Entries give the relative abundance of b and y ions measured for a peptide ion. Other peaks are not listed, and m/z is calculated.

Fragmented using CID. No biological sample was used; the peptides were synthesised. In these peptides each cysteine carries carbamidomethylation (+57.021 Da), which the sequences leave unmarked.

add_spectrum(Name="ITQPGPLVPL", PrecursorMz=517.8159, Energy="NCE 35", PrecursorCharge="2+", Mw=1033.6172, MZ=[215.139,229.155,328.223,343.198,440.250,441.307,497.272,538.360,594.325,595.381,692.434,707.409,806.477,820.493,903.530], rel_int=[1,73,10,11,20,1,13,12,1,3,38,11,100,1,8], label=["b2+","y2+","y3+","b3+","b4+","y4+","b5+","y5+","b6+","y6+","y7+","b7+","b8+","y8+","b9+"])

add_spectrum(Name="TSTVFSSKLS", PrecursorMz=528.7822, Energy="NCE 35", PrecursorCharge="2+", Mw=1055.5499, MZ=[189.087,219.134,261.150,290.135,347.229,384.219,389.203,419.719,434.261,476.261,478.258,521.293,536.271,623.304,668.361,710.336,767.430,838.430,868.477,951.515,955.509], rel_int=[6,9,2,4,12,1,21,11,29,89,1,34,1,6,100,5,13,43,21,31,1], label=["b2+","y2+","y5++","b3+","y3+","y7++","b4+","b8++","y4+","b9++","y9++","y5+","b5+","b6+","y6+","b7+","y7+","b8+","y8+","b9+","y9+"])

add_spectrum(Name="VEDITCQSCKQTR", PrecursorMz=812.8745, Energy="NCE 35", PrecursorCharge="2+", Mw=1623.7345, MZ=[229.118,276.167,344.145,390.195,404.225,457.229,532.320,534.240,558.277,584.763,611.266,641.306,675.295,692.351,698.819,718.308,725.819,763.340,779.383,846.366,907.441,933.398,1067.472,1093.429,1168.520,1221.524,1281.604,1349.582,1396.631,1450.630], rel_int=[2,10,32,4,25,4,20,19,13,48,2,94,3,28,100,5,2,23,61,3,44,4,57,1,75,3,2,5,6,5], label=["b2+","y2+","b3+","y6++","y3+","b4+","y4+","y8++","b5+","y9++","b10++","y10++","b11++","y5+","y11++","b6+","b12++","y12++","y6+","b7+","y7+","b8+","y8+","b9+","y9+","b10+","y10+","b11+","y11+","b12+"])

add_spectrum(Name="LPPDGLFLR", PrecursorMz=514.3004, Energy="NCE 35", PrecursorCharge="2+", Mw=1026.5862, MZ=[175.119,211.144,288.203,303.192,308.197,409.232,423.224,435.271,457.758,480.245,548.355,593.329,605.377,720.404,740.398,817.457,853.482,914.509], rel_int=[1,13,1,1,1,20,2,2,100,1,1,1,4,2,1,82,1,1], label=["y1+","b2+","y2+","y5++","b3+","y7++","b4+","y3+","y8++","b5+","y4+","b6+","y5+","y6+","b7+","y7+","b8+","y8+"])

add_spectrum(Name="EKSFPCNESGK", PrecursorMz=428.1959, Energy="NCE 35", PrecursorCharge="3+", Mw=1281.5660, MZ=[146.087,147.113,173.092,204.134,210.608,258.145,267.630,291.166,295.153,345.177,347.645,375.168,396.171,420.209,432.189,492.245,513.221,534.252,540.227,568.737,577.269,589.298,694.282,749.329,791.335,863.372], rel_int=[1,2,4,4,1,2,9,17,32,2,13,5,100,16,1,4,8,60,1,6,6,5,10,1,2,1], label=["y3++","y1+","b3++","y2+","y4++","b2+","y5++","y3+","b5++","b3+","y6++","b6++","y7++","y4+","b7++","b4+","y9++","y5+","b9++","b10++","y10++","b5+","y6+","b6+","y7+","b7+"])

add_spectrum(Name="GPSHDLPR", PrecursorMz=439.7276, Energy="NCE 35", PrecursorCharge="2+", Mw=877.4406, MZ=[155.081,175.119,190.090,242.114,247.603,272.172,304.145,319.174,352.672,362.690,379.172,385.256,411.217,494.199,500.283,607.283,637.342,704.336,724.374,821.426], rel_int=[5,5,1,5,1,28,1,100,3,50,15,68,24,39,63,23,40,2,38,1], label=["b2+","y1+","b4++","b3+","b5++","y2+","b6++","y5++","b7++","y6++","b4+","y3+","y7++","b5+","y4+","b6+","y5+","b7+","y6+","y7+"])